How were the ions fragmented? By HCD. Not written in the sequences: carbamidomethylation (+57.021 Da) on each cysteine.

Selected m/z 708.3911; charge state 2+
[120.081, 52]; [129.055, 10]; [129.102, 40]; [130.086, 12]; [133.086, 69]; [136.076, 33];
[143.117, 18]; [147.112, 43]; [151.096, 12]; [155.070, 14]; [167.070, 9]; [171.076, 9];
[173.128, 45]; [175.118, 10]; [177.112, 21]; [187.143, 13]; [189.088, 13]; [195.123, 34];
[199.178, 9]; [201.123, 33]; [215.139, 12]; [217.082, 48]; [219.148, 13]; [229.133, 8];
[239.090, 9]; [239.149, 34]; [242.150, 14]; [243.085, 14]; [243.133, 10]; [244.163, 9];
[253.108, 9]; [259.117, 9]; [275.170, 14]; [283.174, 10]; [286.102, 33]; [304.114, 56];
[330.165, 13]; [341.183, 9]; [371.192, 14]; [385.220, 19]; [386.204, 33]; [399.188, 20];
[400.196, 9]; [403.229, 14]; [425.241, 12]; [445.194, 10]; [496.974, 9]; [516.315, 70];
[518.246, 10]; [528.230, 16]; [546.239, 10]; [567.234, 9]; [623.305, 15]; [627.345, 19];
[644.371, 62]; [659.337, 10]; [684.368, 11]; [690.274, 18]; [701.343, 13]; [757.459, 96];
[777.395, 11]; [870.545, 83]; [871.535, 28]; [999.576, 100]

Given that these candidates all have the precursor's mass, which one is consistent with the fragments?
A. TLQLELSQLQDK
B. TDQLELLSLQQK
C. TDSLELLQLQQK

TDSLELLQLQQK, choice C. The b and y ion matches total 2 for A, 5 for B and 11 for C.

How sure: almost certain, 99%
Fragment annotation: 129.102 y1-H2O; 130.086 y1-NH3; 147.112 y1; 173.128 internal-SL-CO; 189.088 a2; 201.123 internal-SL; 215.139 internal-LE-CO; 217.082 b2; 242.150 internal-LQ; 243.133 internal-LE; 275.170 y2; 286.102 b3-H2O; 304.114 b3; 330.165 internal-SLE; 385.220 y3-H2O; 386.204 y3-NH3; 399.188 b4-H2O; 403.229 y3; 445.194 internal-DSLE; 516.315 y4; 518.246 a5; 528.230 b5-H2O; 546.239 b5; 627.345 y5-NH3; 644.371 y5; 757.459 y6; 870.545 y7; 999.576 y8